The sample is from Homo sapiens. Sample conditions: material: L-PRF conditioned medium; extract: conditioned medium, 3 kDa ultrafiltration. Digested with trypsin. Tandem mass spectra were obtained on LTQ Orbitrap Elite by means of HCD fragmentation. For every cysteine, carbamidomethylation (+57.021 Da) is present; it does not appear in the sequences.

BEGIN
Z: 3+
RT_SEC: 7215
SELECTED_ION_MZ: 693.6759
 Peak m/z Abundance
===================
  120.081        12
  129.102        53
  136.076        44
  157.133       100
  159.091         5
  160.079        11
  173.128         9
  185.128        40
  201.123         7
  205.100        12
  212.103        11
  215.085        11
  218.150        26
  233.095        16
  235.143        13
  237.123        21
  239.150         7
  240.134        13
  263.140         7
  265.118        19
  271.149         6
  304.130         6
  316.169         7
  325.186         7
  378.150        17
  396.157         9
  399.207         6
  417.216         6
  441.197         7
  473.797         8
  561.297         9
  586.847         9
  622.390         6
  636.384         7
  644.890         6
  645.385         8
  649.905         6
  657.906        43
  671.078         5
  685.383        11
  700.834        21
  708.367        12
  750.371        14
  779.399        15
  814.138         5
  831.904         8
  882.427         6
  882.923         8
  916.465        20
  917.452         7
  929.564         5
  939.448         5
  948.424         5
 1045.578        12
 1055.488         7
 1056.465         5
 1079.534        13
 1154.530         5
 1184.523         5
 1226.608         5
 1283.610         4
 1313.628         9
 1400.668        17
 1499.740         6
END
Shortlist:
1) AIMTYVSSFYHAFSGAQKA | 90%
Modified residues: none | Molecular formula: C96H139N23O27S | Theoretical neutral mass: 2077.9931 Da | Precursor mass error: +6.1 ppm | Matched intensity: 64% | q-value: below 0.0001 | Measured neutral mass: 2078.006 Da | Order not fixed by the main ion series: A1-I2, S14-Q17, K18-A19
Peak annotations:
- a2+, 157.13
- immonium Y, 136.08
- b2+, 185.13
- y2+, 218.15
- y13++, 700.83
- int. TY-CO, 237.12
- y9+, 916.47
- int. TY, 265.12
- y13+, 1400.67
- int. MTY-H2O, 378.15
- int. MT, 233.10
- y8+, 779.40
- y14++, 750.37
- int. YV-CO, 235.14
- y10+, 1079.53
- immonium F, 120.08
- y7+, 708.37
- int. MT-CO, 205.10
- int. MT-H2O, 215.09
- y6+, 561.30
- int. MTY, 396.16
- y12+, 1313.63
- y15++, 831.90
- y16++ iso1, 882.92
- b3+, 316.17
- int. YV, 263.14
- y2-NH3+, 201.12
- y16++, 882.43
- b4-H2O+, 399.21
- y14+, 1499.74
- b4+, 417.22
- y11+, 1226.61
- y17-NH3++, 939.45